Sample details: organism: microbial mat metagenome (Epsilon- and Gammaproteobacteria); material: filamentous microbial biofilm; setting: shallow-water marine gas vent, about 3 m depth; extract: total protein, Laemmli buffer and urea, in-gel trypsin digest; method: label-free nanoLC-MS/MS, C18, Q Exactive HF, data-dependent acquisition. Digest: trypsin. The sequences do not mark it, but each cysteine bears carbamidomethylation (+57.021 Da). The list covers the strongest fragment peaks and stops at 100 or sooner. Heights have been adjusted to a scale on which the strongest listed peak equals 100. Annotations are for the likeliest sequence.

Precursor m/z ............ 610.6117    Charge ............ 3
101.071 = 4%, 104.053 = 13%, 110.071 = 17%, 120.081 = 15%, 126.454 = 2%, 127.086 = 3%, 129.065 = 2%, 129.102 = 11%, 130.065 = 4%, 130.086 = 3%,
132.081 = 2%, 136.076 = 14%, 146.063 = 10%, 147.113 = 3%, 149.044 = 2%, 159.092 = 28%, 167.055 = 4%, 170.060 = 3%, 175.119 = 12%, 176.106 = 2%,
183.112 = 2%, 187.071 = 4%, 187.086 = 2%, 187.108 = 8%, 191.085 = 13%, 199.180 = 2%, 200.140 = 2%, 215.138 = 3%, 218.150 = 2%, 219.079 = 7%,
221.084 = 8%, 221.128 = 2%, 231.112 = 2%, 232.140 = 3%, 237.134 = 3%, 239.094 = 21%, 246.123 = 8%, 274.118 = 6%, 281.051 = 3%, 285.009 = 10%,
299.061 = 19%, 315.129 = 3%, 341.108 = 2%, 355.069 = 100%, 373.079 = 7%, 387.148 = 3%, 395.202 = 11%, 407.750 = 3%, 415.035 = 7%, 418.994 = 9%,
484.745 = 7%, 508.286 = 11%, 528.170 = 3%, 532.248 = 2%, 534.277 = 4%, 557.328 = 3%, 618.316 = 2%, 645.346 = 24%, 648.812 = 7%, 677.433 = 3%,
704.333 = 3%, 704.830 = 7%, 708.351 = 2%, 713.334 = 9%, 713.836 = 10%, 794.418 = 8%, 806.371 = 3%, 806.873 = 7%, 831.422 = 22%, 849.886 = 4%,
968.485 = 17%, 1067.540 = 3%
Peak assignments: y1 +R at 175.119, y2 +G at 232.140, y3 +Y at 395.202, y4 +L at 508.286, y5 +H at 645.346, y6 +W at 831.422, y7 +H at 968.485, y7^2+ at 484.745, y11^2+ at 713.334, y12^2+ +W at 806.371, y13^2+ +S at 849.886, b2 +MS at 219.079, y11-H2O^2+ at 704.333, b3-H2O at 387.148, a2 at 191.085, imm. M at 104.053, imm. H at 110.071, imm. Y at 136.076, imm. W at 159.092, y11^2+ 13C at 713.836
Candidate peptides:
1. MSWDNDIHWHLYGR (0.99)
Calculated mass: 1828.8104 Da
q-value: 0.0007
Observed mass: 1828.813 Da